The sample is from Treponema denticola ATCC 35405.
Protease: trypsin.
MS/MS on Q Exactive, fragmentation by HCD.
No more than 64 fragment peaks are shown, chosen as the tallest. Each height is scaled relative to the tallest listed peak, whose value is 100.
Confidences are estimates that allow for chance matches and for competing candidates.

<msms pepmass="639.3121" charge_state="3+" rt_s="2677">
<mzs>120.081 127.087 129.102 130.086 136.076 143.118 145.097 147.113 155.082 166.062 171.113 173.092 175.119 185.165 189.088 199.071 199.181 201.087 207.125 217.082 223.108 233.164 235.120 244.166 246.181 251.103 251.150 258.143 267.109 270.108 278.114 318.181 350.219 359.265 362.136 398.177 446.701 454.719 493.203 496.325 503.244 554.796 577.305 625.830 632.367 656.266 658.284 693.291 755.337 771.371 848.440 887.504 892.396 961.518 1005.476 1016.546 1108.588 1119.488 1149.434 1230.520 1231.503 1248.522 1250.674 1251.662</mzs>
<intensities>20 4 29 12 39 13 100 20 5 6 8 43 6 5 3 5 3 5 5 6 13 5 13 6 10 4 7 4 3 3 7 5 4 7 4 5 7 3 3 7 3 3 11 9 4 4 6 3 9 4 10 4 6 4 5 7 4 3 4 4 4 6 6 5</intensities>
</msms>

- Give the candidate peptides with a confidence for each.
  TAESYNPHEEYVHLVK (99%)

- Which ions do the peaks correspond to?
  [(147.113, "y1"), (246.181, "y2"), (359.265, "y3"), (496.325, "y4"), (887.504, "y7"), (1016.546, "y8"), (577.305, "y9^2"), (625.830, "y10^2"), (173.092, "b2"), (129.102, "y1-18"), (130.086, "y1-17"), (155.082, "b2-18"), (145.097, "a2"), (189.088, "ES-28 internal"), (199.071, "ES-18 internal"), (201.087, "AE internal"), (207.125, "PH-28 internal"), (217.082, "ES internal"), (223.108, "SY-28 internal"), (235.120, "PH internal"), (251.103, "SY internal"), (251.150, "HL internal"), (267.109, "HE internal"), (278.114, "YN internal"), (350.219, "VHL internal"), (493.203, "PHEE internal"), (656.266, "PHEEY internal"), (755.337, "PHEEYV internal"), (136.076, "Y immonium")]
Probable second peptide in the scan: AVFLTDKVEEK [z=2] - b2 171.113, b3 318.181, y5 632.367, y7 848.440, y8 961.518, y9 1108.588